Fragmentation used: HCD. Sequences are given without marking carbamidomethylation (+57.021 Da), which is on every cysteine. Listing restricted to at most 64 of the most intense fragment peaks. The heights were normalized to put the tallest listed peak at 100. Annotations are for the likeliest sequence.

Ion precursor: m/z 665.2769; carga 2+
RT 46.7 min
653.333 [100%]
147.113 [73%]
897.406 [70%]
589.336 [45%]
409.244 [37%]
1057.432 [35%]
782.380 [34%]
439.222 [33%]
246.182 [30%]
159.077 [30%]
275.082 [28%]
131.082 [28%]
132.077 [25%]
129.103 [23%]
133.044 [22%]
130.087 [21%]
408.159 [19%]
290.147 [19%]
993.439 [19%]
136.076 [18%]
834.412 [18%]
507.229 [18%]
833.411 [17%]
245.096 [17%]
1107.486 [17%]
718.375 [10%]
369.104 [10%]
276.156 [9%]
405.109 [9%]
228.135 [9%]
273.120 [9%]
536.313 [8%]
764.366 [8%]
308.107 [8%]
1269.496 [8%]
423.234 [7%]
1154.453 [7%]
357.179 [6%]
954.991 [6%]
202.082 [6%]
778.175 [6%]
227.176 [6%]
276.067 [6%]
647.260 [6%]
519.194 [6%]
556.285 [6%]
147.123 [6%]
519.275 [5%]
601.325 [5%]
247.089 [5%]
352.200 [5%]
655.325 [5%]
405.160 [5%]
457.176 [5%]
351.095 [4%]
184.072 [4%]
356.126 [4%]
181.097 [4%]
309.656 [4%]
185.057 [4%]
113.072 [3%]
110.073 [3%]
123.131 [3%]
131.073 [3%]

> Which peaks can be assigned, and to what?
  147.113 y1
  246.182 y2
  409.244 y3
  556.285 y4
  653.333 y5
  782.380 y6
  897.406 y7
  1057.432 y8
  159.077 b2
  273.120 b3
  129.103 y1-18
  130.087 y1-17
  589.336 y5-64
  718.375 y6-64
  764.366 y6-18
  833.411 y7-64
  993.439 y8-64
  1107.486 y9-64
  1154.453 y9-17
  131.082 a2
  184.072 internal SN-18
  202.082 internal SN
  245.096 internal PM(ox)
  247.089 internal NC-28
  275.082 internal NC
  276.067 internal CD
  405.109 internal CDE
  408.159 internal PM(ox)Y
  507.229 internal PM(ox)YV
  133.044 immonium C(cam)
  136.076 immonium Y
  834.412 y7-64+i

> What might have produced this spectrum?
1. ASNCDEPM(ox)YVK	confident